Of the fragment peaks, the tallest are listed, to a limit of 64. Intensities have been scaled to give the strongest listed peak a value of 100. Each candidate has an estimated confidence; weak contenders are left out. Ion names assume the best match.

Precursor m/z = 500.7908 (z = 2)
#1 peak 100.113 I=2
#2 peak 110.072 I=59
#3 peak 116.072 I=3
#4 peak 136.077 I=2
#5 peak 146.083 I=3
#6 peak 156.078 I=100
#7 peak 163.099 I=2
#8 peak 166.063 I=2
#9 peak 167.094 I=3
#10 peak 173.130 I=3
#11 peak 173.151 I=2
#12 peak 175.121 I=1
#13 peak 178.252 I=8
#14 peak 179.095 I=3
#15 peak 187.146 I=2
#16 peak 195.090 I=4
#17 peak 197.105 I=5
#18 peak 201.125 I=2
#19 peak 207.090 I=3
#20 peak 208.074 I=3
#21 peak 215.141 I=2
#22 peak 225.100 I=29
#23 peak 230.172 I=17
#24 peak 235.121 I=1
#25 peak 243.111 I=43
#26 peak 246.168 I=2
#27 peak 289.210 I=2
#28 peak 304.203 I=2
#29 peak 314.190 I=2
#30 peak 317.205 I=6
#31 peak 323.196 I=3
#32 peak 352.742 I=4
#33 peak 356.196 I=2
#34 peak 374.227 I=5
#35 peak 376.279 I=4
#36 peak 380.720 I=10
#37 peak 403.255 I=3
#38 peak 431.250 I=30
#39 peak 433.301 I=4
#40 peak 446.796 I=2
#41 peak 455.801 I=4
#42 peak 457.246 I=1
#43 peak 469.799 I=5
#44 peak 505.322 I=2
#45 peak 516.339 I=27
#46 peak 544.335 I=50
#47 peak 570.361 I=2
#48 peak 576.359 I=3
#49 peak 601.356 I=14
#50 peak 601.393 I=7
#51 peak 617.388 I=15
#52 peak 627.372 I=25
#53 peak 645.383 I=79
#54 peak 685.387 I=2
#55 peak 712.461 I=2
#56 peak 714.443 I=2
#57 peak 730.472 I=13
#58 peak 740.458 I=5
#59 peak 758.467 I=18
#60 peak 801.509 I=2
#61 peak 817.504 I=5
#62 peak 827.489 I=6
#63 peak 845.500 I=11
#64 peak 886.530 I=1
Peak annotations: 156.078: y1 | 243.111: y2 | 356.196: y3 | 457.246: y4 | 317.205: b1 | 374.227: b2 | 431.250: b3 | 544.335: b4 | 645.383: b5 | 758.467: b6 | 845.500: b7 | 225.100: y2-H2O | 627.372: b5-H2O | 740.458: b6-H2O | 827.489: b7-H2O | 289.210: a1 | 403.255: a3 | 516.339: a4 | 617.388: a5 | 730.472: a6 | 817.504: a7 | 173.130: int(IS-CO) | 187.146: int(IT-CO) | 201.125: int(IS) | 215.141: int(IT) | 110.072: H immonium | 230.172: whole tag
Match: [+229.1629]-SGGITISH (very strong, 99%)
Mods: a TMT 6/10/11-plex tag on the N-terminus | Mass error: +11.8 ppm | Intensity explained: 81% | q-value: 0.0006 | Protein: Pyruvate:ferredoxin oxidoreductase (Dhaf_0054, B8FY18) | Protein positions: 458-465 | Organism: Desulfitobacterium hafniense | Precursor neutral mass: 999.567 Da | Cleavage: one end was not made by the enzyme | Order taken from the database: none

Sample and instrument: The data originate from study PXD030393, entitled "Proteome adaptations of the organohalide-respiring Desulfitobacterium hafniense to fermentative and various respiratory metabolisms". Taxonomy: Desulfitobacterium hafniense DCB-2. Sample conditions: strain: DCB-2; material: cells; extract: OFF-Gel peptide fraction; fraction: 10. Digestion: trypsin. Instrument and fragmentation method: Orbitrap Fusion Lumos, HCD.